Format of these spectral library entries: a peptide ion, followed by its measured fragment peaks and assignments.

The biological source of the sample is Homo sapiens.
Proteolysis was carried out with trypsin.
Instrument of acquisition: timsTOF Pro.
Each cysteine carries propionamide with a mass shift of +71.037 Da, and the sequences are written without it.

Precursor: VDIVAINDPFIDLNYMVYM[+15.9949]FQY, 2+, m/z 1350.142
{1426.762, 13} / {1352.668, 11}
{1342.629, 23} / {1334.633, 12}
{1286.166, 11} / {1274.512, 13} "y9"
{1259.590, 11} / {1234.213, 11}
{1225.135, 11} / {1216.610, 18}
{1198.654, 27} / {1181.617, 11}
{1160.459, 23} "y8" / {1125.610, 13}
{1114.022, 11} / {1106.569, 12}
{967.990, 17} / {959.994, 20}
{938.506, 11} / {915.401, 12}
{899.402, 13} / {868.390, 11}
{866.368, 14} "y6" / {841.449, 48}
{840.468, 15} / {840.438, 25} "b8"
{817.402, 13} / {817.339, 26}
{771.415, 13} / {770.865, 11}
{767.305, 100} "y5" / {749.301, 19}
{726.416, 13} / {725.467, 11}
{725.425, 30} "b7" / {721.425, 15}
{710.330, 11} / {703.309, 14} "y5-CH4SO"
{700.364, 11} "internal PFIDLN" / {662.325, 14}
{648.118, 12} / {630.322, 11}
{611.375, 64} "b6" / {606.241, 17}
{604.247, 17} "y4" / {586.250, 13}
{586.234, 51} "y4-H2O" / {553.302, 12}
{522.299, 11} / {516.242, 11}
{513.306, 11} / {505.212, 21}
{498.310, 20} / {498.284, 22} "b5"
{457.208, 51} "y3" / {453.260, 11}
{427.255, 15} "b4" / {423.171, 23} "internal M[+15.9949]FQ"
{399.230, 15} / {328.190, 12} "b3"
{310.147, 14} / {300.195, 11} "a3"
{293.118, 11} "y2-NH3" / {258.003, 16}
Reliability: 99%

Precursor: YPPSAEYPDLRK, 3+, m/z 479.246
{1078.553, 24} "y9" / {991.512, 16}
{920.484, 13} "y7" / {857.367, 14}
{796.473, 10} / {794.443, 8}
{792.460, 7} / {669.868, 13}
{661.351, 8} / {661.145, 8}
{657.367, 9} / {655.816, 7}
{649.183, 7} / {646.282, 9}
{645.288, 24} "b6" / {637.335, 7}
{628.379, 100} "y5" / {617.319, 9}
{617.293, 11} "a6" / {611.386, 10}
{610.373, 8} "y5-H2O" / {603.328, 7}
{594.346, 8} / {591.220, 10}
{588.312, 25} "y10^2+" / {572.786, 8}
{565.762, 9} / {548.245, 8}
{548.234, 13} "internal PSAEY" / {543.320, 7}
{531.326, 51} "y4" / {524.766, 7}
{512.185, 7} / {496.764, 9}
{495.273, 9} / {488.249, 7}
{483.257, 7} / {482.224, 25} "internal PPSAE"
{467.771, 10} / {457.900, 9}
{453.250, 7} / {448.224, 13}
{441.140, 11} / {438.575, 10}
{416.300, 26} "y3" / {405.141, 9}
{404.123, 8} / {399.290, 7}
{394.595, 10} / {392.547, 10}
{387.186, 12} / {375.537, 8}
{374.274, 9} / {373.062, 10}
{371.082, 9} / {370.062, 13}
{368.229, 8} / {339.621, 9}
{300.080, 9} / {292.048, 8}
{280.063, 14} / {265.119, 10}
{264.134, 9} / {250.644, 8}
Reliability: 99%

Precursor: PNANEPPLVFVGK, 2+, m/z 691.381
{1284.693, 6} "y12" / {1203.677, 4}
{1179.637, 4} / {1170.645, 19} "y11"
{1121.511, 8} / {1100.617, 18} "y10 M+1"
{1099.610, 16} "y10" / {1079.547, 5} "b10"
{1007.572, 4} / {985.571, 11} "y9"
{967.565, 8} "y9-H2O" / {932.485, 17} "b9"
{915.448, 5} "b9-NH3" / {899.458, 5}
{879.518, 4} / {856.528, 100} "y8"
{836.433, 4} / {835.419, 9}
{833.415, 16} "b8" / {818.406, 4}
{816.392, 5} "b8-NH3" / {806.433, 4}
{760.370, 8} / {759.475, 14} "y7"
{755.424, 5} / {720.329, 4} "b7"
{693.050, 5} / {683.783, 4}
{683.377, 7} / {682.865, 12} "parent-NH3^2+"
{655.357, 12} / {655.022, 14}
{650.356, 5} / {649.686, 4}
{647.848, 4} / {647.300, 5}
{647.278, 5} / {623.273, 4} "b6"
{622.313, 4} / {612.327, 4}
{602.371, 4} / {602.349, 8}
{554.335, 8} "internal PPLVF" / {549.342, 17} "y5"
{526.228, 36} "b5" / {513.351, 4}
{509.201, 26} "b5-NH3" / {508.227, 5}
{500.216, 4} / {498.234, 10}
{492.169, 6} / {481.204, 6}
{464.177, 6} / {450.275, 25} "y4"
{444.740, 3} / {429.270, 8}
{429.175, 7} "internal NANE" / {428.775, 4} "y8^2+"
{407.266, 10} "internal PPLV" / {397.184, 15} "b4"
{380.160, 15} "b4-NH3" / {335.138, 4}
{303.195, 4} / {283.141, 8} "b3"
Reliability: 99%